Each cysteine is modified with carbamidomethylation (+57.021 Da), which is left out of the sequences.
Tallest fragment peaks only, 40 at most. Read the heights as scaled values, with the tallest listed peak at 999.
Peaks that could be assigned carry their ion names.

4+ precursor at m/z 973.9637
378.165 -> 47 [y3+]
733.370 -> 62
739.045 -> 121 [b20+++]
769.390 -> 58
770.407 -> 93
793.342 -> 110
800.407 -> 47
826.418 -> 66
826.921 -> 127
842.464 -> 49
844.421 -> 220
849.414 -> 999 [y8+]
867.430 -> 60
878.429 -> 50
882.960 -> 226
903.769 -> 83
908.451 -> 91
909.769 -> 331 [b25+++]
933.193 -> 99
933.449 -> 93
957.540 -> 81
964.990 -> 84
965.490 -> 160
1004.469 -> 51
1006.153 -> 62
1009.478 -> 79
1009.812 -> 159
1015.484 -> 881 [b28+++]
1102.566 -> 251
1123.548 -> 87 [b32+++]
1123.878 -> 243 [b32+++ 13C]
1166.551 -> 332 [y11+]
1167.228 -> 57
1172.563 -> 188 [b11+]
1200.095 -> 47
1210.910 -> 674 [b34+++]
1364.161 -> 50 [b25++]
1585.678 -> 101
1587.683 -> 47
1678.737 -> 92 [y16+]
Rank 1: QDFVKPGSANQDPIFTNNKLPDGNEPGYPGGIFDPF
Match confidence: 0.60
Neutral mass: 3891.826 Da

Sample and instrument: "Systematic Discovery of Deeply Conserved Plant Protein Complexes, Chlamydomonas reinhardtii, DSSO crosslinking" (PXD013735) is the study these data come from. The sample was sourced from Chlamydomonas reinhardtii. Sample details: run type: fraction series; strain: UTEX 90; material: whole-cell native extract; treatment: DSSO crosslinking (0.5 mM, 1 hour); extract: size exclusion chromatography fraction of native extract; fraction: SEC fraction 6. The sample was digested using chymotrypsin. Instrument: Orbitrap Fusion Lumos (fragmentation by CID).